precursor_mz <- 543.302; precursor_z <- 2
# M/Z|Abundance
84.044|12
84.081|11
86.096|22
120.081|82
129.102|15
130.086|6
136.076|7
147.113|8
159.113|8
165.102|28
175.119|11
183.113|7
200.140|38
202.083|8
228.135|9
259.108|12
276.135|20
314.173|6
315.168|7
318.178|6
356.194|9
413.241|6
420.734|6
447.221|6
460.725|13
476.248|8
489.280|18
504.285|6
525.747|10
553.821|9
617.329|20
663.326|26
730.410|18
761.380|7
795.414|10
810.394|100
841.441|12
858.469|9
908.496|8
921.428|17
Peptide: NLQLGLENGK - 99%
Chemical formula: C46H80N14O16
Backbone bonds with an ion: 6 of 9
Protein match: Thylakoid lumenal 17.9 kDa protein, chloroplastic (KIW84_051717, A0A9D5AB14)
Location: 75-84
Species: Pisum sativum
Measured neutral mass: 1084.589 Da
Ion assignments: 84.044 = immonium E-H2O; 84.081 = immonium K-NH3; 86.096 = immonium L/I; 129.102 = y1-H2O; 130.086 = y1-NH3; 147.113 = y1; 200.140 = a2; 228.135 = b2; 318.178 = y3; 356.194 = b3; 413.241 = LGLE internal; 420.734 = y8-H2O^2; 447.221 = y4; 617.329 = y6; 730.410 = y7; 841.441 = y8-NH3; 858.469 = y8

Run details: Sample source (organism): Lathyrus oleraceus. The sample: material: chloroplast membrane fraction; extract: sucrose gradient membrane fraction, in-gel tryptic digest. The protease here was trypsin. The spectra were recorded on Orbitrap Eclipse.